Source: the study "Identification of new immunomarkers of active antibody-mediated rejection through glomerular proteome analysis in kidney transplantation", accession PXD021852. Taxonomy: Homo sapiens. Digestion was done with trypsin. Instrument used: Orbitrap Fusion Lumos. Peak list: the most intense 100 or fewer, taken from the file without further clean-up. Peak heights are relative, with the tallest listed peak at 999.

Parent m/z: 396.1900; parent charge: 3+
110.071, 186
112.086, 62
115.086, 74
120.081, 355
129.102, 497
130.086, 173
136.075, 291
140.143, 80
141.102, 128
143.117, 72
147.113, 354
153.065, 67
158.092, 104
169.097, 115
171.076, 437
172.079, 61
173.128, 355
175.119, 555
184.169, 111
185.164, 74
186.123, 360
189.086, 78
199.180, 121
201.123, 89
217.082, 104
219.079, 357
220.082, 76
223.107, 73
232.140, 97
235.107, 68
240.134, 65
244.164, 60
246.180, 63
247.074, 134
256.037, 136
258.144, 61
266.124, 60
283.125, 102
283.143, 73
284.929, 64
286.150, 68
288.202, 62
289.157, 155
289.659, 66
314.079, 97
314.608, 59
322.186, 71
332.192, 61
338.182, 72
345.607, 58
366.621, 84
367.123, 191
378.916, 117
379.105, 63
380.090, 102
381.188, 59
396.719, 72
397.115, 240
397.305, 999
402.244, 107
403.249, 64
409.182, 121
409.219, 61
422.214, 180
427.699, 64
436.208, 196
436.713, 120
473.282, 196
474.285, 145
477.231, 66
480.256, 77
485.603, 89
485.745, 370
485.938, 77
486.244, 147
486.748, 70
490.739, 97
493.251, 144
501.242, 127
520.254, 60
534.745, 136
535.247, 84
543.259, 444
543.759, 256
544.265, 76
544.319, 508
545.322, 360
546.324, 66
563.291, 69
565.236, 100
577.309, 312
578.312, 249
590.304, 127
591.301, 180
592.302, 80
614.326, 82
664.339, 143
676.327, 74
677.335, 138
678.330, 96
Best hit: TDVH[Carbamidomethyl]SPGNFR
Reliability: 90%
PTMs: carbamidomethylation on H4
Calculated monoisotopic mass: 1185.5527 Da
Cleavages seen: 8 of 9
Organism: Homo sapiens
Precursor neutral mass: 1185.548 Da
Stretches of unproven order: G7-N8
Fragment assignments: 175.119 y1+, 322.186 y2+, 493.251 y4+, 590.304 y5+, 677.335 y6+, 436.208 y7++, 485.745 y8++, 543.259 y9++, 217.082 b2+, 158.092 y1-NH3+, 427.699 y7-NH3++, 477.231 y8-NH3++, 534.745 y9-NH3++, 189.086 a2+, 381.188 int VH[Carbamidomethyl]S, 409.182 int DVH[Carbamidomethyl], 110.071 Imm-H, 112.086 Imm-R-NH3, 120.081 Imm-F, 436.713 y7++ iso1, 486.244 y8++ iso1, 486.748 y8++ iso2, 535.247 y9-NH3++ iso1, 543.759 y9++ iso1, 544.265 y9++ iso2